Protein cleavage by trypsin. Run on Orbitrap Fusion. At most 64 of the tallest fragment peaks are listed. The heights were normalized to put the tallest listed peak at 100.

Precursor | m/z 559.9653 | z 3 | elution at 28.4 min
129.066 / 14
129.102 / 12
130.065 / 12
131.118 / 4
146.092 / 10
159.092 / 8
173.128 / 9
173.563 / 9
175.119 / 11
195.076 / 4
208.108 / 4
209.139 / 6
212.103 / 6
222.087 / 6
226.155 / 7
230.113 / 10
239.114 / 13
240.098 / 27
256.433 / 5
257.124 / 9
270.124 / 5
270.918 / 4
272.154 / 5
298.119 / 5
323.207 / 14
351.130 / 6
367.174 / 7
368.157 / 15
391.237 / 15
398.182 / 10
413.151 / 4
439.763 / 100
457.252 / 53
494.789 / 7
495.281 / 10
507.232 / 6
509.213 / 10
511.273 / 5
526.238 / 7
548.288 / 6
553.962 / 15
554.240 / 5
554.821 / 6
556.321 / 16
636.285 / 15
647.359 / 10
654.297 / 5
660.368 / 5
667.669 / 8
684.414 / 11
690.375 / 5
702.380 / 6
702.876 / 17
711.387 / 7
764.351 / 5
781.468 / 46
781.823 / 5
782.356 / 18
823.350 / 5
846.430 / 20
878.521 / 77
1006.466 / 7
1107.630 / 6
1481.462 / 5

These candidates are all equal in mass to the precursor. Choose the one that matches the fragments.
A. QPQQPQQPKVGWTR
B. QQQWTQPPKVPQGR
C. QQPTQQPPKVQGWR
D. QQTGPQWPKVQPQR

The answer is QQQWTQPPKVPQGR, option B. Matched b and y ions per candidate: 1 for A, 12 for B, 3 for C and 3 for D.

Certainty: 99%
Interpreted peaks:
ion	m/z
W immonium	159.092
y(1)	175.119
int. TQ-H2O	212.103
int. PK	226.155
int. TQ	230.113
b(2)-H2O	239.114
b(2)-NH3	240.098
b(2)	257.124
int. PPK	323.207
b(3)-H2O	367.174
b(3)-NH3	368.157
y(7)++	391.237
y(8)++	439.763
y(4)	457.252
y(9)-NH3++	495.281
prec-H2O+++	553.962
b(4)-NH3	554.240
y(5)	556.321
y(11)++	647.359
b(5)-H2O	654.297
y(6)	684.414
y(12)-H2O++	702.380
y(12)-NH3++	702.876
y(12)++	711.387
y(7)	781.468
b(6)-H2O	782.356
y(8)	878.521
y(10)	1107.630